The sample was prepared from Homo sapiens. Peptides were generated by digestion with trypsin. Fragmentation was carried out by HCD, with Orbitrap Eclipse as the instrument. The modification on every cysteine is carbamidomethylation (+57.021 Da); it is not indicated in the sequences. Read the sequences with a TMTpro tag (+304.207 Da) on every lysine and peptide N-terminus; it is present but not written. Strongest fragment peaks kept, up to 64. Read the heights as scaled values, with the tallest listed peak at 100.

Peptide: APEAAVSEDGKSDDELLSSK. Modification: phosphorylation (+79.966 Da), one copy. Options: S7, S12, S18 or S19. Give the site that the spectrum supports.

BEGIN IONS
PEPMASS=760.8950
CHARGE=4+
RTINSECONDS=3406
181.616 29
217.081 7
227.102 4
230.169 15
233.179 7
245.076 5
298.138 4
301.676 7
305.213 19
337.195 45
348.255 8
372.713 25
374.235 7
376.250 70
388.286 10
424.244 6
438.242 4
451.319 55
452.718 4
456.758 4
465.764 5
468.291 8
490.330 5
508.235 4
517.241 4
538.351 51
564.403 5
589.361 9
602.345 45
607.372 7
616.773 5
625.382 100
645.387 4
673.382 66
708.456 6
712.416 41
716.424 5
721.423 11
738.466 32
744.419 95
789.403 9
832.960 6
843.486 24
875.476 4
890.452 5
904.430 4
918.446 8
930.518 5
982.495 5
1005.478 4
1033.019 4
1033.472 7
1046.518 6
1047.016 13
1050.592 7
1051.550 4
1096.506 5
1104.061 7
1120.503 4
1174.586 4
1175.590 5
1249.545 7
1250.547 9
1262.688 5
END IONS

b7 at 930.518 and b9 at 1174.586 can be matched with the modification on S12, but not with it on S7. Ion evidence (y3 at 625.382 and y4 at 738.466) fits S12, not S18. The ions y2 at 538.351, y3 at 625.382 and y4 at 738.466 fit S12 and not S19. Modified at S12: APEAAVSEDGKS[+79.9663]DDELLSSK.

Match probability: 0.98
Assignments: 451.319 -> y1, 538.351 -> y2, 625.382 -> y3, 738.466 -> y4, 376.250 -> b1, 602.345 -> b3, 673.382 -> b4, 744.419 -> b5, 843.486 -> b6, 930.518 -> b7, 1174.586 -> b9, 607.372 -> y3-H2O, 982.495 -> y12-H2O 2+, 1047.016 -> y13-H2O 2+, 1175.590 -> y16-H2O 2+, 1046.518 -> b15-H3PO4 2+, 348.255 -> a1, 645.387 -> a4, 716.424 -> a5, 217.081 -> internal-SE, 227.102 -> internal-PE, 245.076 -> internal-ED, 298.138 -> internal-PEA, 490.330 -> internal-GK, 305.213 -> whole tag